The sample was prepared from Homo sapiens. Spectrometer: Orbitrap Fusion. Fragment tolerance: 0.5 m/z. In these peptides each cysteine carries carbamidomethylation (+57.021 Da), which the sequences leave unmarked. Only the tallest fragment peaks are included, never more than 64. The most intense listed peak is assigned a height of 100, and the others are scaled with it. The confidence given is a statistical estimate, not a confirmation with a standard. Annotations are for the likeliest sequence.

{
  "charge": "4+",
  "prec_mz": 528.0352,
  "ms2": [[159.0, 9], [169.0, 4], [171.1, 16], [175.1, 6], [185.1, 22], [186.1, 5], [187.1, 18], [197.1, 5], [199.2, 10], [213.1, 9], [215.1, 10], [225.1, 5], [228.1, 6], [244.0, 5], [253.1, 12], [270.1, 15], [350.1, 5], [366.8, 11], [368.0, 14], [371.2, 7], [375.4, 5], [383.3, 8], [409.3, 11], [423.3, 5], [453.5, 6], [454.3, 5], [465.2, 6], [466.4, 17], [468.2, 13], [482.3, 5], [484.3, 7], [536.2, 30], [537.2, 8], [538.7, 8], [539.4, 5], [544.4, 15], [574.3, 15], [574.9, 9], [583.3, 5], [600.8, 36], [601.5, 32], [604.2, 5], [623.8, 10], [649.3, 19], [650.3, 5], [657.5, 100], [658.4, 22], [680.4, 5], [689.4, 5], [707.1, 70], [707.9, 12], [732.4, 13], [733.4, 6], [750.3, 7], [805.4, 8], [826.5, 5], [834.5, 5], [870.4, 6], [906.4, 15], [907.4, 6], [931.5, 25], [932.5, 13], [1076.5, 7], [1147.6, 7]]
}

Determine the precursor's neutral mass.
From (m/z − 1.00728) × 4 we get 2108.112 Da.

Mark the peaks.
270.1: y2 | 371.2: y3 | 468.2: y4 | 604.2: y5 | 805.4: y7 | 906.4: y8 | 1076.5: y10 | 538.7: y10++ | 1147.6: y11 | 574.3: y11++ | 623.8: y12++ | 680.4: y13++ | 253.1: b2 | 368.0: b3 | 465.2: b4 | 536.2: b5 | 649.3: b6 | 750.3: b7 | 350.1: b3-H2O | 732.4: b7-H2O | 225.1: a2 | 537.2: b5 M+1 | 650.3: b6 M+1 | 733.4: b7-H2O M+1 | 907.4: y8 M+1

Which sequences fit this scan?
HDDPALTLVAGLTSNK[Label:13C(6)15N(2)]PTDK[Label:13C(6)15N(2)] [99%]